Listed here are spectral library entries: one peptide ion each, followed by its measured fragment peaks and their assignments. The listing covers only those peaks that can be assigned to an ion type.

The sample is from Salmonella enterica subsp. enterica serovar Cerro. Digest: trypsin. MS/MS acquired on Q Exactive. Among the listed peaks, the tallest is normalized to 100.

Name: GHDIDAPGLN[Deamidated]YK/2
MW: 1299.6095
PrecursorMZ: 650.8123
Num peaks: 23
110.072 31 imm H
129.102 46 y1-H2O
130.086 19 y1-NH3
136.076 29 imm Y
147.113 43 y1
155.082 10 int PG
167.093 41 a2
171.113 9 int GL
195.088 100 b2
253.093 7 int HD
292.103 17 b3-H2O
292.163 7 y2-H2O
310.116 64 b3
310.176 81 y2
383.192 46 int PGLN[Deamidated]
395.204 9 a4
423.196 10 b4
425.204 23 y3
538.222 14 b5
609.260 23 b6
692.361 27 y6
763.388 7 y7
1106.545 11 y10
P(correct): 0.99

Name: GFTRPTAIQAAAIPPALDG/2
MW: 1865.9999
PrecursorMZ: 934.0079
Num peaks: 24
169.097 5 int PA
195.112 4 int PP
229.117 1 int LD
266.150 9 int PPA
282.181 5 int AIP
304.150 2 y3
379.233 10 int AIPP
397.207 4 int PALD
462.246 2 b4
472.239 11 y5
486.766 2 b9^2
494.259 9 int PPALD
522.286 4 b10^2
557.807 3 b11^2
569.292 100 y6
593.324 2 b12^2
682.377 2 y7
844.469 2 b8
1043.557 1 b10
1114.600 2 b11
1157.641 6 a12
1185.635 13 b12
1270.727 48 a13
1298.722 39 b13
P(correct): 0.99

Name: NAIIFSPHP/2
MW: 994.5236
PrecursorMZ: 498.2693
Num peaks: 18
70.066 16 imm P
86.097 100 imm L/I
87.056 6 a1
110.072 19 imm H
120.081 32 imm F
158.092 57 a2
169.061 4 b2-NH3
186.088 52 b2
235.119 48 y2-H2O
253.129 14 y2
282.146 7 b3-NH3
299.172 38 b3
322.153 11 int SPH
350.182 23 y3
437.215 7 y4
469.219 8 int FSPH
584.289 10 y5
697.362 10 y6
P(correct): 0.99